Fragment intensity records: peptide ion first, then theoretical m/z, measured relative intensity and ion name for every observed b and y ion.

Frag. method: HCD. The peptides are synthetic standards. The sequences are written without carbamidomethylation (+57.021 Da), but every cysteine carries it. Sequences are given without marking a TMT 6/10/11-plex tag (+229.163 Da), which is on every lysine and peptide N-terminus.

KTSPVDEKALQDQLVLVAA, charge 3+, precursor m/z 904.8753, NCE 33
161.092	20	y2
260.160	13	y3
388.258	13	b3 2+
486.318	13	b5 2+
543.832	40	b6 2+
786.982	20	b8 2+
822.500	20	b9 2+
879.042	33	b10 2+
943.072	27	b11 2+
1000.585	47	b12 2+
1064.615	73	b13 2+
1086.656	13	b6
1121.156	100	b14 2+
1170.691	87	b15 2+
1227.233	33	b16 2+

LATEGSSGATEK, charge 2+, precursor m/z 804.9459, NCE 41
343.254	81	b1
376.276	100	y1
414.291	46	b2
505.318	12	y2
515.339	18	b3
606.366	18	y3
644.382	32	b4
701.403	17	b5
821.457	16	y6
932.489	17	b8
965.510	40	y8
1094.553	12	y9
1195.600	12	y10
1233.616	14	b11
1266.637	17	y11

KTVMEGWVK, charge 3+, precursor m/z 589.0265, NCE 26
294.218	10	b1 2+
344.742	21	b2 2+
376.276	71	y1
394.276	91	b3 2+
459.796	65	b4 2+
475.344	75	y2
524.317	100	b5 2+
552.828	70	b6 2+
645.868	66	b7 2+
661.423	29	y3
695.402	53	b8 2+
718.445	61	y4
847.488	35	y5
978.528	48	y6

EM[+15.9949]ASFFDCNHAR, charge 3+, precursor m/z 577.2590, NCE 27
175.119	4	y1
192.111	1	y3 2+
246.156	3	y2
249.133	1	y4 2+
329.148	6	y5 2+
359.213	1	b1
383.215	2	y3
386.661	4	y6 2+
460.196	8	y7 2+
497.258	3	y4
506.248	2	b2
533.730	3	y8 2+
577.246	100	y9 2+
657.289	5	y5
664.317	8	b4
742.810	1	b10 2+
772.315	11	y6
778.329	1	b11 2+
811.386	8	b5
919.384	6	y7
958.454	1	b6
1066.452	2	y8
1073.481	1	b7
1347.555	1	b9

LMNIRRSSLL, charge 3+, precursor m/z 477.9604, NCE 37
132.102	100	y1
245.186	20	y2
343.254	80	b1
366.230	7	y6 2+
422.772	13	y7 2+
429.265	13	b5 2+
474.295	67	b2
545.313	40	y9 2+
575.351	20	y5
588.338	67	b3
594.348	7	b8 2+
701.422	7	b4

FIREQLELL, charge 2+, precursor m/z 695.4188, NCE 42
132.102	15	y1
245.186	20	y2
377.239	39	b1
388.237	30	b4 2+
452.266	46	b5 2+
490.323	43	b2
508.808	24	b6 2+
573.329	100	b7 2+
629.871	13	b8 2+
646.424	6	b3
775.466	23	b4
900.515	9	y7
903.525	10	b5
1013.599	8	y8
1016.609	8	b6
1145.652	17	b7

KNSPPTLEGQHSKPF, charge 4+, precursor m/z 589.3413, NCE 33
166.086	35	y1
263.139	60	y2
294.218	9	b1 2+
351.239	9	b2 2+
394.755	63	b3 2+
422.748	44	y5 2+
443.282	12	b4 2+
515.288	23	y7 2+
542.332	70	b6 2+
549.979	74	b11 3+
578.990	42	b12 3+
598.874	72	b7 2+
620.397	44	y3
663.395	91	b8 2+
691.906	56	b9 2+
707.429	100	y4
735.401	14	y11 2+
755.935	74	b10 2+
783.927	12	y12 2+
788.503	16	b3
844.488	28	y5

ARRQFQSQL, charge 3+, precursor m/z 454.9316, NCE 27
132.102	42	y1
260.160	6	y2
307.208	8	b3 2+
347.193	6	y3
371.238	12	b4 2+
444.772	30	b5 2+
508.801	18	b6 2+
552.317	44	b7 2+
616.346	100	b8 2+

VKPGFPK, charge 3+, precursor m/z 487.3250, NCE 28
237.168	7	y2 2+
329.239	25	b1
343.752	100	b2 2+
376.276	6	y1
387.739	4	y5 2+
392.278	3	b3 2+
420.789	14	b4 2+
473.328	77	y2
494.323	86	b5 2+
566.368	49	y6 2+
620.397	5	y3
677.418	5	y4
686.497	5	b2
774.471	38	y5
987.639	5	b5

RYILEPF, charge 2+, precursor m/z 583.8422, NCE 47
166.086	19	y1
263.139	100	y2
386.271	61	b1
388.255	16	b4 2+
452.776	13	b5 2+
549.335	27	b2
662.419	28	b3
775.503	13	b4
904.545	5	b5

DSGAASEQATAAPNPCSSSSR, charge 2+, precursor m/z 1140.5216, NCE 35
175.119	12	y1
262.151	5	y2
345.197	44	b1
349.183	5	y3
432.229	16	b2
436.215	8	y4
489.251	13	b3
523.247	8	y5
560.288	35	b4
631.325	36	b5
683.278	4	y6
718.357	18	b6
780.331	45	y7
847.399	30	b7
894.373	7	y8
975.458	39	b8
991.426	100	y9
1046.495	31	b9
1062.463	43	y10
1133.500	26	y11
1147.543	30	b10
1218.580	47	b11
1234.548	25	y12
1289.617	61	b12
1305.585	27	y13
1433.644	25	y14
1500.713	17	b14
1562.686	12	y15
1649.718	17	y16
1720.755	14	y17
1791.793	4	y18
1848.814	7	y19
1935.846	15	y20